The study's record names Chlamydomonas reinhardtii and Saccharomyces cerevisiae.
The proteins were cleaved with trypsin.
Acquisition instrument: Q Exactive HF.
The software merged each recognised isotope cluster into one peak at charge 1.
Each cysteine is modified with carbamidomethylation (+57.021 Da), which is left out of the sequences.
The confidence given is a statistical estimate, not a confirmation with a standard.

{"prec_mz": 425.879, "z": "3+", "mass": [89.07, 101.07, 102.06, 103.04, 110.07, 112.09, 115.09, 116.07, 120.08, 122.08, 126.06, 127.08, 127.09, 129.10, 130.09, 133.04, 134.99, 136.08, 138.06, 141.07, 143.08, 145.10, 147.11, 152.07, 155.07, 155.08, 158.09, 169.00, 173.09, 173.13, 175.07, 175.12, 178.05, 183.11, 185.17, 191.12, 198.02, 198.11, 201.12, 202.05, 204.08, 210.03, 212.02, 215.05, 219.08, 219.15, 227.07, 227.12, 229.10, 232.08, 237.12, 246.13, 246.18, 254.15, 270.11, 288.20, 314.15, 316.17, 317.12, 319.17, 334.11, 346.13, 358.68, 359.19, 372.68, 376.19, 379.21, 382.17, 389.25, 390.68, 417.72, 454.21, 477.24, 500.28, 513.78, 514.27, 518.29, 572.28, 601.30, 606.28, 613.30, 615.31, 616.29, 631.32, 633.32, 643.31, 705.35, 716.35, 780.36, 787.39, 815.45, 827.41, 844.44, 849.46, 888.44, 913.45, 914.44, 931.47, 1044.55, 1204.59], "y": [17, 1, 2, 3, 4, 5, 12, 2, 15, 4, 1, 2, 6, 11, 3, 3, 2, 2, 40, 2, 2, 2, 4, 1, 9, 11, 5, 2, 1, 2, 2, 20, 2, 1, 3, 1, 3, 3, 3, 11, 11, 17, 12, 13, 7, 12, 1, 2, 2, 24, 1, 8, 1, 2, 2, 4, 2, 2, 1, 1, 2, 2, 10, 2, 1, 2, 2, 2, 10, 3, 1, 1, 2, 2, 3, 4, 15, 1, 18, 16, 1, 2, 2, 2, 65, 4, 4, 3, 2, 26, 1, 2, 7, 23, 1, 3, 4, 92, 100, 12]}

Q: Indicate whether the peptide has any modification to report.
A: Nope.

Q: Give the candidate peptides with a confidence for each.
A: ACISSRPGQSGR (prob. 99%)

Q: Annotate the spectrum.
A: y1 175.12, y3 319.17, y6 601.30, y7^2+ 379.21, y8 844.44, y9 931.47, y10 1044.55, y11 1204.59, b2 232.08, y1-NH3 158.09, y8-NH3 827.41, y9-H2O 913.45, y9-NH3 914.44, y10-H2O^2+ 513.78, y10-NH3^2+ 514.27, a2 204.08, imm(Q) 101.07, imm(R-NH3) 112.09, imm(C(cam)) 133.04